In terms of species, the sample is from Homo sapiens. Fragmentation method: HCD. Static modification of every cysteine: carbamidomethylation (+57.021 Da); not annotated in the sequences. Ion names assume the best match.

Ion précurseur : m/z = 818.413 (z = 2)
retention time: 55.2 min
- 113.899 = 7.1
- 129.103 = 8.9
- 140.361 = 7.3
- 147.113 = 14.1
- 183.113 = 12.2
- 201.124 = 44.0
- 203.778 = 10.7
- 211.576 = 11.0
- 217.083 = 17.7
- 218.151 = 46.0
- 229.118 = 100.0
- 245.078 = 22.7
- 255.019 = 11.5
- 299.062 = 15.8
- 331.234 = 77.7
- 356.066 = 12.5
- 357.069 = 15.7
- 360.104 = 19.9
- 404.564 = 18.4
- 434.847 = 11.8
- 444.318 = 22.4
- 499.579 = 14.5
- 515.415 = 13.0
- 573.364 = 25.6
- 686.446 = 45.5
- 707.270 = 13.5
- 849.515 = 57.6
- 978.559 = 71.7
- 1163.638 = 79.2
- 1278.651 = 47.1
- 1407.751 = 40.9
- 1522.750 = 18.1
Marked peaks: y1 = 147.113 | y2 = 218.151 | y3 = 331.234 | y4 = 444.318 | y5 = 573.364 | y6 = 686.446 | y7 = 849.515 | y8 = 978.559 | y10 = 1163.638 | y11 = 1278.651 | y13 = 1522.750 | b2 = 229.118 | y1-18 = 129.103 | a2 = 201.124 | int(DE-28) = 217.083 | int(DE) = 245.078 | int(DED) = 360.104
Proposed sequence: IDEDGQEYLEILAK, 0.99
PTMs: none
Elemental formula: C72H114N16O27
Calculated mass: 1634.8039 Da
Matched intensity: 77%
Bond coverage: 12 of 13
Organism: Homo sapiens
Order not fixed by the main ion series: G5-Q6